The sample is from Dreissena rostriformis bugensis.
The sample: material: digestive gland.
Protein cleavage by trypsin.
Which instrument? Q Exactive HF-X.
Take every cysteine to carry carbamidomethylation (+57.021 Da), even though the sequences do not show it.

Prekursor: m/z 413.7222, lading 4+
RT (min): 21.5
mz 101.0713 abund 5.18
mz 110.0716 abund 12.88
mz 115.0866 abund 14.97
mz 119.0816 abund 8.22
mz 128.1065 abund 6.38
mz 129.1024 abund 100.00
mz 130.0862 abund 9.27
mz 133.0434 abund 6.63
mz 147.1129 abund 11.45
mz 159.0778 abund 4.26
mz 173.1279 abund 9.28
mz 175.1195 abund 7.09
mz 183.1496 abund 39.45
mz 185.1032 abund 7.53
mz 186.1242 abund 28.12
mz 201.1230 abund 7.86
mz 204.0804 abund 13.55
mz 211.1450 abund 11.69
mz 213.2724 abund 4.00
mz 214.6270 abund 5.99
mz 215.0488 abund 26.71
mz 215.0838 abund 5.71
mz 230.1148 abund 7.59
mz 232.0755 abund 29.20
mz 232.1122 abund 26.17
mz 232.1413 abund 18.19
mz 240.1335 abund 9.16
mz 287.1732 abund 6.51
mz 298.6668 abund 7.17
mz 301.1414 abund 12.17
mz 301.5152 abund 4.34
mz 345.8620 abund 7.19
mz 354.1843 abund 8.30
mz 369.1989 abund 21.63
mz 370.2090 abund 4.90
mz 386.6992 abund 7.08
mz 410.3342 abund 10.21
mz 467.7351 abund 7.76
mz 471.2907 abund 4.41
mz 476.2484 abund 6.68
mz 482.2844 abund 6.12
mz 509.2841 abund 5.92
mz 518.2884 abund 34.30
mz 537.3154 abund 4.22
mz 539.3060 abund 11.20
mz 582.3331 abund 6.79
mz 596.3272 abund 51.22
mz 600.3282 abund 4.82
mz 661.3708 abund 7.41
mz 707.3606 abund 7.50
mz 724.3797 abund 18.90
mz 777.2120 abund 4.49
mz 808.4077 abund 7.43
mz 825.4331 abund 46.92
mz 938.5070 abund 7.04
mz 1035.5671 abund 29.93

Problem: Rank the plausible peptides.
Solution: ACVTGKPITQGGIHGR 99%

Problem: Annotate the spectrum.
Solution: 175.12 y1, 232.14 y2, 369.20 y3, 185.10 y3 2+, 482.28 y4, 539.31 y5, 596.33 y6, 298.67 y6 2+, 724.38 y7, 825.43 y8, 1035.57 y10, 518.29 y10 2+, 345.86 y10 3+, 582.33 y11 2+, 661.37 y13 2+, 232.08 b2, 707.36 y7-NH3, 354.18 y7-NH3 2+, 808.41 y8-NH3, 509.28 y10-H2O 2+, 204.08 a2, 159.08 int TG, 173.13 int VT-CO, 183.15 int PI-CO, 186.12 int GK, 201.12 int VT, 211.15 int PI, 230.11 int TQ, 287.17 int TGK, 101.07 Q immonium, 110.07 H immonium, 133.04 C(cam) immonium

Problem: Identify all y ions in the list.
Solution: y1, y2, y3, y4, y5, y6, y7, y8, y10, y11 and y13.

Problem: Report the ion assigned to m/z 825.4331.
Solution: The m/z 825.4331 peak is y8, meaning the last 8 residues (TQGGIHGR), charge 1+.

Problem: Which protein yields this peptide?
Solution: glutamate dehydrogenase [NAD(P)(+)] (DPMN_024306, A0A9D4LPJ0, Dreissena polymorpha), residues 238 to 253.